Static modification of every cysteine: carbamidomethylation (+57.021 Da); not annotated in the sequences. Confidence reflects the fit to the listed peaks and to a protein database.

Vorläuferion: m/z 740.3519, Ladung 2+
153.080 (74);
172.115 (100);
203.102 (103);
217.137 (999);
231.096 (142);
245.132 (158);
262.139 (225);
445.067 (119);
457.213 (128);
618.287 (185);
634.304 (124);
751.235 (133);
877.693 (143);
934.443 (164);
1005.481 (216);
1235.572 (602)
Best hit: MITEAGDKATAEDK
Certainty: fairly high
Modified residues: none
Molecular formula: C60H102N16O25S
Monoisotopic mass: 1478.6923 Da
Explained intensity: 84%
Backbone bonds with an ion: 5 of 13
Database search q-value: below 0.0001
Species: Pseudomonas aeruginosa
Neutral mass: 1478.689 Da
Assigned peaks: 203.102 (TE-CO internal), 217.137 (a2), 231.096 (TE internal), 245.132 (b2), 262.139 (y2), 457.213 (b4-H2O), 618.287 (y12 2+), 634.304 (y6), 934.443 (y9), 1005.481 (y10), 1235.572 (y12)

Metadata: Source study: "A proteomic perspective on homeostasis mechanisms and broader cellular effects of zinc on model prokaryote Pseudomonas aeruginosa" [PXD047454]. This sample is of Pseudomonas aeruginosa PAO1 origin. Recorded for this sample: material: cells; medium: M9 minimal medium; time: 16 h (mid-log phase). Digest: trypsin. Measured on Q Exactive.